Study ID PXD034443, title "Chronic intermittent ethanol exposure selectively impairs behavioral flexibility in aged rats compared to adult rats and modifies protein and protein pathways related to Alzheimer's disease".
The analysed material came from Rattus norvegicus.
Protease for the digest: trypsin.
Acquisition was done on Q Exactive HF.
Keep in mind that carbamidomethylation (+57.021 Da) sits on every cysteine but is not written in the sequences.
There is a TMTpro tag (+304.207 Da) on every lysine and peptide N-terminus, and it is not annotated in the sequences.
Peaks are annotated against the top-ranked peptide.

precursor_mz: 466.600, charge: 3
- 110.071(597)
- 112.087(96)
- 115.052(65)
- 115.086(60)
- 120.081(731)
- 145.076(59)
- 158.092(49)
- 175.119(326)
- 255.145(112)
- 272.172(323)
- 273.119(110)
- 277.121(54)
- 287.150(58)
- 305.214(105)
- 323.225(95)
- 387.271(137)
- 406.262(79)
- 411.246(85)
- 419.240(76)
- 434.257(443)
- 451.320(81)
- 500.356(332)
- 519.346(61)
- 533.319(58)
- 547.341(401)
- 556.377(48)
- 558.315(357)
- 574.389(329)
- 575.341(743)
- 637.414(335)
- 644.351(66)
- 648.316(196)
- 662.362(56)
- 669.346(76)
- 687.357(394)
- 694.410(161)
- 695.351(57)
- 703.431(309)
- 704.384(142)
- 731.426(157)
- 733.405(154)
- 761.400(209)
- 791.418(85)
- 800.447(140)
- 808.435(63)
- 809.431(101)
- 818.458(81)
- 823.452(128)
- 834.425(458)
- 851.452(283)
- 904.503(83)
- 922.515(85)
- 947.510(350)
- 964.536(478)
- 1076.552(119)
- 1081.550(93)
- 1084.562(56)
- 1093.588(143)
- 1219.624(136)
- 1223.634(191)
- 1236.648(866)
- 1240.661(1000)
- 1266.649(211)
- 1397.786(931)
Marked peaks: 175.119 y1 +R, 272.172 y2 +P, 575.341 y4 +FR, 704.384 y5 +E, 851.452 y6 +F, 964.536 y7 +L, 434.257 b1 +E, 547.341 b2 +L, 694.410 b3 +F, 823.452 b4 +E, 158.092 y1-NH3, 255.145 y2-NH3, 411.246 y3-NH3, 558.315 y4-NH3, 687.357 y5-NH3, 834.425 y6-NH3, 947.510 y7-NH3, 406.262 a1, 519.346 a2, 1397.786 precursor, 112.087 imm. R-NH3, 120.081 imm. F, 305.214 intact tag
Top candidate: ELFEFRPR
Posterior probability: 99%
Mods: only the fixed ones
Formula: C59[13C]7H101N15[15N]2O16
Monoisotopic mass: 1396.7788 Da
Taxon: Rattus norvegicus
Precursor neutral mass: 1396.778 Da